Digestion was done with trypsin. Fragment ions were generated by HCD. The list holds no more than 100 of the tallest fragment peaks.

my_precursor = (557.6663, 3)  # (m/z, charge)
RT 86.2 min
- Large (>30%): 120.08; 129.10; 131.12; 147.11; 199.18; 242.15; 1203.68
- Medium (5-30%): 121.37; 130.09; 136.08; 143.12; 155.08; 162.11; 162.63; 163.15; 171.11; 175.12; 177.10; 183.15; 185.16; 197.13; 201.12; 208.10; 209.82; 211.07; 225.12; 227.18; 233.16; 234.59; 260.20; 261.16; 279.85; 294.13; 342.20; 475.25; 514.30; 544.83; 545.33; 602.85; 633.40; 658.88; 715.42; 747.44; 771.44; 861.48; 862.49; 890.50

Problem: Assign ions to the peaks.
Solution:
  147.11 y1 +K
  260.20 y2 +I
  633.40 y5 +PYL
  747.44 y6 +N
  861.48 y7 +N
  544.83 y9^2 +VK
  1203.68 y10 +D
  658.88 y11^2 +L
  715.42 y12^2 +L
  242.15 b2 +LQ
  129.10 y1-18
  130.09 y1-17
  225.12 b2-17
  342.20 internal-LLD
  136.08 imm. Y
  545.33 y9^2 isotope

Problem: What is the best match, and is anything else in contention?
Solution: LQLLDVKNNPYLIK
How sure: 99%

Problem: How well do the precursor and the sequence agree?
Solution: Compared with the calculated m/z (557.6662), the error amounts to +0.2 ppm.

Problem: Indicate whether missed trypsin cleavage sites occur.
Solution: Total missed: 1 (after K7).

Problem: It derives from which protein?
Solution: Protein VAC14 homolog (VAC14, Q08AM6), residues 682 to 695.